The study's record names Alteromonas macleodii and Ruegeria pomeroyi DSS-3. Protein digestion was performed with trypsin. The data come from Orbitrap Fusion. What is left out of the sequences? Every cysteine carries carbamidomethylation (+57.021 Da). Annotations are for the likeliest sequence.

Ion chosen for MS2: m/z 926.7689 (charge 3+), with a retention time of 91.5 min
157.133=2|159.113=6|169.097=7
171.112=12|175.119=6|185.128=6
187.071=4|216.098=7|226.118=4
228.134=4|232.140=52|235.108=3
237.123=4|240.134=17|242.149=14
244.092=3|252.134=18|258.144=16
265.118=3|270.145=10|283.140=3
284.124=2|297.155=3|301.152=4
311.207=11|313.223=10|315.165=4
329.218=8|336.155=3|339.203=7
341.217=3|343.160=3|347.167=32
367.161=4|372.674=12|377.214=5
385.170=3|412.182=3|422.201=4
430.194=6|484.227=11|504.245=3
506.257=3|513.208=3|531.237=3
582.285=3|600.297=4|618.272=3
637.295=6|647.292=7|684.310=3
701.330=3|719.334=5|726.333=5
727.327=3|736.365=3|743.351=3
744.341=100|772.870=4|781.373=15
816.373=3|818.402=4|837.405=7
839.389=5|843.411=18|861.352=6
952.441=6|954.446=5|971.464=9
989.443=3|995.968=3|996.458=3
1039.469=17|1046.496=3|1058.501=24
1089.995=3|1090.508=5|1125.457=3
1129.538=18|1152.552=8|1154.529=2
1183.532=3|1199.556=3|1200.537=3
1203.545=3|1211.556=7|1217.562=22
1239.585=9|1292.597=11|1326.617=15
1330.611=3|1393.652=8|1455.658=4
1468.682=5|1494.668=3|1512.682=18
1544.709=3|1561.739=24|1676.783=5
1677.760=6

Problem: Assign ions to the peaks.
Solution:
175.119 → y1 +R
232.140 → y2 +G
347.167 → y3 +N[Deamidated]
484.227 → y4 +H
647.292 → y5 +Y
744.341 → y6 +P
372.674 → y6²⁺
843.411 → y7 +V
971.464 → y8 +Q
1058.501 → y9 +S
1129.538 → y10 +A
1292.597 → y11 +Y
1393.652 → y12 +T
1561.739 → y14 +PA
781.373 → y14²⁺
995.968 → y18²⁺
1046.496 → y19²⁺ +T
1089.995 → y20²⁺ +S
1154.529 → y21²⁺ +E
1211.556 → y23²⁺ +GG
171.112 → b2 +IG
258.144 → b3 +S
600.297 → b7
989.443 → b11
1217.562 → b13 +LD
954.446 → y8-NH3
1544.709 → y14-NH3
240.134 → b3-H2O
339.203 → b4-H2O
582.285 → b7-H2O
1199.556 → b13-H2O
1200.537 → b13-NH3
1468.682 → b16-H2O
169.097 → internal PA
187.071 → internal GE
216.098 → internal TN
228.134 → internal QV
235.108 → internal YA
237.123 → internal TY-CO
244.092 → internal GGE
252.134 → internal PAT-H2O
265.118 → internal TY
270.145 → internal PAT
284.124 → internal DPA
297.155 → internal NSL-H2O
301.152 → internal GSVG
315.165 → internal NSL
336.155 → internal ATY
343.160 → internal VGGE
385.170 → internal DPAT
430.194 → internal NSLD
504.245 → internal PATYA
513.208 → internal PYHN[Deamidated]

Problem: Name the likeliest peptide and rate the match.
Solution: IGSVGGESTNSLDPATYASQVPYHN[Deamidated]GR (confidence 99%)